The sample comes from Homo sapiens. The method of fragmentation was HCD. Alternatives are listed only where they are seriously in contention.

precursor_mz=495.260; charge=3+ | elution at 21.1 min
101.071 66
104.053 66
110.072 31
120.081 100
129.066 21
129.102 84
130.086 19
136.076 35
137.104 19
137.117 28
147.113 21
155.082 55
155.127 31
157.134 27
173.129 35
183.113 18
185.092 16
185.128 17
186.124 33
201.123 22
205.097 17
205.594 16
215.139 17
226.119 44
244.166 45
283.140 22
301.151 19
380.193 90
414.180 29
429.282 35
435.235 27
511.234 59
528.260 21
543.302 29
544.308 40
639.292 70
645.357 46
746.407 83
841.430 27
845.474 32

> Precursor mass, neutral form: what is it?
Evaluating 3 × (m/z − 1.00728) gives 1482.758 Da.

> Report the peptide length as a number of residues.
Length: 15 residues.

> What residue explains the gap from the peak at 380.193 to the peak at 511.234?
The gap is 131.041, which matches methionine (M), residue mass 131.040.

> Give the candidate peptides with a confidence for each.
{"PGAPGMQVTTDGKPK": "99%"}

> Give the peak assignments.
380.193 (b5), 129.102 (y1-H2O), 746.407 (y7), 639.292 (b7), 101.071 (Q immonium), 104.053 (M immonium), 511.234 (b6), 155.082 (b2), 645.357 (y6), 244.166 (y2), 226.119 (b3), 544.308 (y5), 429.282 (y4), 173.129 (internal VT-CO), 186.124 (internal GK), 845.474 (y8), 414.180 (internal PGMQ), 201.123 (internal VT), 283.140 (internal GAPG), 129.066 (internal GA), 147.113 (y1), 130.086 (y1-NH3), 301.151 (internal DGK), 183.113 (internal VT-H2O)